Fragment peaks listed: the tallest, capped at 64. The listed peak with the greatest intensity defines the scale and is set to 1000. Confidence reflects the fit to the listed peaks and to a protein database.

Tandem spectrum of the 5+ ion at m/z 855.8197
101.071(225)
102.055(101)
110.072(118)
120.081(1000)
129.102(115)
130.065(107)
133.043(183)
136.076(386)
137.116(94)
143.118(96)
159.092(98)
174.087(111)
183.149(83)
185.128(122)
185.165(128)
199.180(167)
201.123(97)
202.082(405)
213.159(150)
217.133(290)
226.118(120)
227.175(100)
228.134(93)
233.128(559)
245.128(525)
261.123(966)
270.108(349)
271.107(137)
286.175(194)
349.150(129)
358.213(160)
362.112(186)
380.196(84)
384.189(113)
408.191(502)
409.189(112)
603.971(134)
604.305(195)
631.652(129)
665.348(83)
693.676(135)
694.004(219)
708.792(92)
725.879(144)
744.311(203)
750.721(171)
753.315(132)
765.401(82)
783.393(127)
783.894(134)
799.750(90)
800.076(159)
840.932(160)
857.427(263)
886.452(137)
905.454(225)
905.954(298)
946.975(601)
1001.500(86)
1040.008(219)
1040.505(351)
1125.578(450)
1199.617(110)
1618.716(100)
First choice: NSC(cam)ISGERGEEQSAIPYFPFIPDQPFRVEILC(cam)EHPR (60%)
Ions assigned:
  120.081 immonium F
  946.975 y15++
  408.191 int(PYF)
  1125.578 y18++
  202.082 b2
  136.076 immonium Y
  101.071 immonium Q
  744.311 b14-H2O++
  362.112 b3
  133.043 immonium C(cam)
  750.721 y18+++
  358.213 int(PFI)
  840.932 y13++
  886.452 y21+++
  753.315 b14++
  631.652 y15+++
  110.072 immonium H
  174.087 a2
  102.055 immonium E
  1618.716 b15
  708.792 b13-H2O++
  799.750 y19+++
  765.401 int(PYFPFI)

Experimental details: Origin (species): Homo sapiens. Sample details: material: prostate tissue (FFPE radical prostatectomy); extract: whole cell protein extract, SAX fractionated; method: Super-SILAC spike-in reference, Q Exactive. Proteins were proteolysed with trypsin. Fragmentation: HCD.